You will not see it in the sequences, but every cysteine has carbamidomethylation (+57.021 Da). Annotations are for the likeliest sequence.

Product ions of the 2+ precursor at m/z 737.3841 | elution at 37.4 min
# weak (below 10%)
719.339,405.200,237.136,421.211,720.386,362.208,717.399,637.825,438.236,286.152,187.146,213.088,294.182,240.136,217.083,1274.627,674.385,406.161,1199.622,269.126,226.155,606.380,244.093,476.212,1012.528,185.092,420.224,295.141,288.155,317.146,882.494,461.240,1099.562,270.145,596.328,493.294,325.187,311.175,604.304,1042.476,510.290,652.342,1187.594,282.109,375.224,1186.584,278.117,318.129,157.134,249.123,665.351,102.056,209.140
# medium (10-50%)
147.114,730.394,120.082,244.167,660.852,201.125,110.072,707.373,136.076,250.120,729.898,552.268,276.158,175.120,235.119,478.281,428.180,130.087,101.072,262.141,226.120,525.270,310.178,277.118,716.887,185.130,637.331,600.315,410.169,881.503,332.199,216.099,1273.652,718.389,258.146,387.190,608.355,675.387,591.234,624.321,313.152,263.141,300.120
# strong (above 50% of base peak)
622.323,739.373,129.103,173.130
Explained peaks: 147.114 is y1, 244.167 is y2, 478.281 is y4, 606.380 is y5, 881.503 is y7, 1012.528 is y8, 1099.562 is y9, 1186.584 is y10, 1273.652 is y11, 637.331 is y11 2+, 201.125 is b2, 288.155 is b3, 129.103 is y1-H2O, 130.087 is y1-NH3, 226.155 is y2-H2O, 717.399 is y6-NH3, 270.145 is b3-H2O, 173.130 is a2, 101.072 is imm. Q, 110.072 is imm. H, 120.082 is imm. F, 1187.594 is y10 iso1
Candidate sequences:
1. SLSSSMFQKPHPK (confidence 0.99)
Chemical formula: C65H104N18O19S; Theoretical neutral mass: 1472.7446 Da; Error: +6.1 ppm; Explained intensity: 30%; Bonds covered: 9 of 12; Species: Candida albicans; Neutral mass: 1472.754 Da; Order not fixed by the main ion series: S1-L2, F7-Q8, P10-H11

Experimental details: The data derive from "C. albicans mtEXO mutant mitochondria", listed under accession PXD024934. The sample was obtained from Candida albicans. Sample conditions: material: isolated mitochondria; extract: FASP trypsin digest. Proteolysis was carried out with trypsin. Instrument: LTQ Orbitrap Elite (fragmentation by HCD).